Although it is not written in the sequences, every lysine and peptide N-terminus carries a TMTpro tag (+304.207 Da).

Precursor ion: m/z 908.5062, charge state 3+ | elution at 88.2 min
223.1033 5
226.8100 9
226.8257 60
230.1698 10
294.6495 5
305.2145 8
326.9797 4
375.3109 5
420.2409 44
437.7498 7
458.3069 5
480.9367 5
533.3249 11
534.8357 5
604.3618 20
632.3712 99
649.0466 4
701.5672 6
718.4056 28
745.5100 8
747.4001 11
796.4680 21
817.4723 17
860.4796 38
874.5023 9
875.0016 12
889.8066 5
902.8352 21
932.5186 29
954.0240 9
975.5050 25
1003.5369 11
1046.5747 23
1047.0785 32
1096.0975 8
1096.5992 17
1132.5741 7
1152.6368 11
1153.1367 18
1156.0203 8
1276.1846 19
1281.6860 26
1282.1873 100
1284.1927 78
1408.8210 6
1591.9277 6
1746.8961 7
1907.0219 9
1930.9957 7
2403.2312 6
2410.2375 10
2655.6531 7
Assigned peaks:
y4	458.3069
y6	632.3712
y7	747.4001
y8	860.4796
y9	975.5050
y12	1591.9277
y12^2	796.4680
y15	1907.0219
y15^2	954.0240
y18^2	1096.0975
y19^2	1152.6368
b1	420.2409
b2	533.3249
b3	604.3618
b4	718.4056
b5	817.4723
b6	874.5023
b7	1003.5369
b8	1132.5741
b11^2	875.0016
b12^2	932.5186
b14^2	1046.5747
p-NH3^3	902.8352
cleaved tag	305.2145
b14^2 isotope	1047.0785
y18^2 isotope	1096.5992
y19^2 isotope	1153.1367
Possible identities:
- DIANVGEEALKDLDSSGIIR (99%)
Modifications: only the fixed ones
Calculated mass: 2722.4998 Da
Share of listed intensity explained: 57%
Cleavages seen: 13 of 19
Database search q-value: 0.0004
Species: Bdellovibrio bacteriovorus
Observed mass: 2722.497 Da
Order taken from the database: A9-K11, G17-R20

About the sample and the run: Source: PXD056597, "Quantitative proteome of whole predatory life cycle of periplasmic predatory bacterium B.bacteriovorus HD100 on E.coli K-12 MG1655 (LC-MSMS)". Species of origin: Bdellovibrio bacteriovorus HD100. The sample: strain: HD100 and K-12 MG1655; material: cell pellet; genotype: wild type; medium: Ca/HEPES buffer. The protease used was trypsin. What were the spectra measured on? Orbitrap Fusion Lumos.